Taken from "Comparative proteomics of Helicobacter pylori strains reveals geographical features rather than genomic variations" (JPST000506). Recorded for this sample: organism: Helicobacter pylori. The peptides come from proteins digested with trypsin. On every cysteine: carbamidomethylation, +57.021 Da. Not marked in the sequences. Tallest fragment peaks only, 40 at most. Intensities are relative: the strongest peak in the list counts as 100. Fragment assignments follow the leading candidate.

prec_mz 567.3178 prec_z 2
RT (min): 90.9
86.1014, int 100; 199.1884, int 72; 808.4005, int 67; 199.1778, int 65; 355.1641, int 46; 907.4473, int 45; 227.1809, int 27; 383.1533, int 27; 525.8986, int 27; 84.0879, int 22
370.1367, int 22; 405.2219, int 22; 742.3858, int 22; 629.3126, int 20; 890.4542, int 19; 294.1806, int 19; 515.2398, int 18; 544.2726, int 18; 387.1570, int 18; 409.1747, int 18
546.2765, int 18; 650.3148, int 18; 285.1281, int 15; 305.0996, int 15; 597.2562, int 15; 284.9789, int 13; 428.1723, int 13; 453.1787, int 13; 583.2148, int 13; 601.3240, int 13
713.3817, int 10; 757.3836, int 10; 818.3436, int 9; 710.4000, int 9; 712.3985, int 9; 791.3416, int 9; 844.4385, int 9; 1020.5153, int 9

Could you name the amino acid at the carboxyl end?
K (lysine).

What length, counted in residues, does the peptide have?
10 residues.

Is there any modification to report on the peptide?
None.

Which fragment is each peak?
{"294.18": "y2", "650.31": "y5", "808.40": "y7", "907.45": "y8", "712.40": "b7", "890.45": "y8-NH3", "199.18": "a2"}

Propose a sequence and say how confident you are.
LLVSANNQFK, 0.99